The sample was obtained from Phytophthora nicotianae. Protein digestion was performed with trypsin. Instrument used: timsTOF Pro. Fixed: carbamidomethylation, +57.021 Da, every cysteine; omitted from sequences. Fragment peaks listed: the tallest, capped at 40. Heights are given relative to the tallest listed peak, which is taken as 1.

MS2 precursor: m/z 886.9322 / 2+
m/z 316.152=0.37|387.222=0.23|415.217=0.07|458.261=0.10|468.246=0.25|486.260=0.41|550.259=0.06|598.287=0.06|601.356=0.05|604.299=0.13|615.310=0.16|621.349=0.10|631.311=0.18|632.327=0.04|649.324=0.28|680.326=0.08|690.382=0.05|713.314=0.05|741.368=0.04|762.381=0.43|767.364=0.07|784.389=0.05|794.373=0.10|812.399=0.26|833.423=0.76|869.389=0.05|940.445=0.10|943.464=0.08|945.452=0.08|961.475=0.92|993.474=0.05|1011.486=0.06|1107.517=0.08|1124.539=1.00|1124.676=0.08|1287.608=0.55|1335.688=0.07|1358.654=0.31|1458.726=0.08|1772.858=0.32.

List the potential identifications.
SLDVAYYQAFQADGPK (99%)

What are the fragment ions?
b3 (316.152), b4 (415.217), a5 (458.261), b5-H2O (468.246), b5 (486.260), y6-NH3 (598.287), y6 (615.310), b6-H2O (631.311), b6 (649.324), y7 (762.381), a7 (784.389), b7-H2O (794.373), b7 (812.399), y8 (833.423), b8 (940.445), y9-H2O (943.464), y9 (961.475), b9-H2O (993.474), b9 (1011.486), y10-NH3 (1107.517), y10 (1124.539), y11 (1287.608), y12 (1358.654), precursor (1772.858)

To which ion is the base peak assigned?
That's y10 at m/z 1124.539, in other words the last 10 residues (YQAFQADGPK), charge 1+.

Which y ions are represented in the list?
y6, y7, y8, y9, y10, y11 and y12.

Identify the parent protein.
Alpha-mannosidase (L917_08049, W2L8Z6), residues 616 to 631 (other genes whose proteins hold it: 4).